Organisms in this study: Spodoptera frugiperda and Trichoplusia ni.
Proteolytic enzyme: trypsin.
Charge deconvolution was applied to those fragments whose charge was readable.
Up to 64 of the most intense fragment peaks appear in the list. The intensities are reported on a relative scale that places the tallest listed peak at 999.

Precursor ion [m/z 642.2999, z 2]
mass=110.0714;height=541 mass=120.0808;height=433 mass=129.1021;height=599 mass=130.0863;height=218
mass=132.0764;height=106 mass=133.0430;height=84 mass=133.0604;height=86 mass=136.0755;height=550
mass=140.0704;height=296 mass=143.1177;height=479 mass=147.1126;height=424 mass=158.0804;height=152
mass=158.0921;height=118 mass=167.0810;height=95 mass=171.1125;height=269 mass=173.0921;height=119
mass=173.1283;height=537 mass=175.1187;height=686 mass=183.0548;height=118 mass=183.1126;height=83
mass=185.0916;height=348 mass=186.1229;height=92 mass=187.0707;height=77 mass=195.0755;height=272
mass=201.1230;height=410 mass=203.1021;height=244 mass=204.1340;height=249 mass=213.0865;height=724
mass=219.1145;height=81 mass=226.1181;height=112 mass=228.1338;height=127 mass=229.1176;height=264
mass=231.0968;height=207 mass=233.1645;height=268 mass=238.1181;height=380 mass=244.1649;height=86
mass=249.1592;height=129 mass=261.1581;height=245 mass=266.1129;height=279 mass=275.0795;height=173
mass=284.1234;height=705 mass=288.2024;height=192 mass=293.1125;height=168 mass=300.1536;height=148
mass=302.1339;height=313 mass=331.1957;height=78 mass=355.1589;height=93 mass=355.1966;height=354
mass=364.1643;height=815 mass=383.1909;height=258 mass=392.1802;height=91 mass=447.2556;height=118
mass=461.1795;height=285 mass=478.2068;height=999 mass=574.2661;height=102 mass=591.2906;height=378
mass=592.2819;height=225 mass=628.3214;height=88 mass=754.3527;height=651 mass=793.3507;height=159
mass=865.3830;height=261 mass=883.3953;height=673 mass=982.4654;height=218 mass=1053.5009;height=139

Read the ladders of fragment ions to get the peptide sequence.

Precursor m/z 642.2999 at 2+ works out to 1282.585 Da neutral mass.

We read the y series from the C-terminus, starting from water plus a proton (19.018):
y1 147.1126: +128.0948 = K
y2 204.1340: +57.0214 = G
y3 364.1643: +160.0303 = C(+57.02)
y4 478.2068: +114.0425 = N
y5 591.2906: +113.0838 = L/I
y6 754.3527: +163.0621 = Y
y7 883.3953: +129.0426 = E
y8 982.4654: +99.0701 = V
y9 1053.5009: +71.0355 = A
Delta mass, final y ion to intact peptide (MH+): 230.09 = tentatively E + T, or M + V, order unknown

b series read N-terminus first; origin at a proton (1.007):
b2 231.0968: +230.0895 = tentatively E + T, or M + V, order unknown
b3 302.1339: +71.0371 = A

Putting the steps together: [gap 230.0895]AVEYLNC(cam)GK. This is not a full sequence. I and L are not distinguished.

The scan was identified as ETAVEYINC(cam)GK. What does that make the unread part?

ET accounts for the 230.0895 gap (calc. 230.090).
Whole peptide: calculated 1282.586 Da, measured 1282.585.

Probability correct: 0.99
Fragment ions:
147.1126: y1
204.1340: y2
364.1643: y3
478.2068: y4
591.2906: y5
754.3527: y6
883.3953: y7
982.4654: y8
1053.5009: y9
231.0968: b2
302.1339: b3
129.1021: y1-18
130.0863: y1-17
186.1229: y2-18
461.1795: y4-17
574.2661: y5-17
865.3830: y7-18
213.0865: b2-18
284.1234: b3-18
383.1909: b4-18
203.1021: a2
143.1177: internal-AV-28
171.1125: internal-AV
173.0921: internal-TA
201.1230: internal-VE-28
228.1338: internal-IN
229.1176: internal-VE
275.0795: internal-NC(cam)
293.1125: internal-EY
300.1536: internal-AVE
392.1802: internal-VEY
133.0430: immonium C(cam)
136.0755: immonium Y